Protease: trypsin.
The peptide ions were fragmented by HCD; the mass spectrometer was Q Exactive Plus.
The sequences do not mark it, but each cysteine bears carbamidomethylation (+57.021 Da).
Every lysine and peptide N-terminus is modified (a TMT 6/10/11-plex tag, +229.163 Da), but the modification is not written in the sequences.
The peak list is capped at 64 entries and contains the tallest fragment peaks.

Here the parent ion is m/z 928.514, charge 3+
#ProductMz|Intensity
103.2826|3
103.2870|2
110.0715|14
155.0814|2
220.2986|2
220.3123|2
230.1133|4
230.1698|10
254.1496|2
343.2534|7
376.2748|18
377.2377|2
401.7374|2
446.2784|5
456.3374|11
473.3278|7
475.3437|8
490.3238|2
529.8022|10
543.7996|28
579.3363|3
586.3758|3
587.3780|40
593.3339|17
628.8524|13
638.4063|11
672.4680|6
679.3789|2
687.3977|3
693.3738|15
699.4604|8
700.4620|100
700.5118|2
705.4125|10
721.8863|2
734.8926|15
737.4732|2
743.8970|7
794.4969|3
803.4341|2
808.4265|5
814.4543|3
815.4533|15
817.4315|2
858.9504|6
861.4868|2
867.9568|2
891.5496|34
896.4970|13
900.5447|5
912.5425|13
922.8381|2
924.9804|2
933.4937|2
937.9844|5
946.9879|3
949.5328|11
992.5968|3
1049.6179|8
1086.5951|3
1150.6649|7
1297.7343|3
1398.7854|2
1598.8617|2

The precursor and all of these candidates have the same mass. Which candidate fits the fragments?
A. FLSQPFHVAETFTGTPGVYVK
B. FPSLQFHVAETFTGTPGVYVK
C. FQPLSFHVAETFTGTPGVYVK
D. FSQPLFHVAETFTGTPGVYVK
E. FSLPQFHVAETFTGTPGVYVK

Answer: A
Series b and y, matched ions: 26 for A, 24 for B, 24 for C, 24 for D and 24 for E.

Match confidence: very high, 99%
Peaks accounted for: H immonium 110.0715 | internal PG 155.0814 | whole tag 230.1698 | internal PGV 254.1496 | y1 376.2748 | b1 377.2377 | y6++ 446.2784 | y2 475.3437 | b2 490.3238 | b7++ 543.7996 | b8++ 593.3339 | b9++ 628.8524 | y3 638.4063 | b4-H2O 687.3977 | b10++ 693.3738 | b4 705.4125 | b11-H2O++ 734.8926 | y4 737.4732 | b11++ 743.8970 | y5 794.4969 | b12-H2O++ 808.4265 | b12++ 817.4315 | b13-H2O++ 858.9504 | b13++ 867.9568 | y6 891.5496 | precursor-NH3+++ 922.8381 | b15-H2O++ 937.9844 | b15++ 946.9879 | b6 949.5328 | y7 992.5968 | y8 1049.6179 | b7 1086.5951 | y9 1150.6649 | y10 1297.7343 | y11 1398.7854 | y13 1598.8617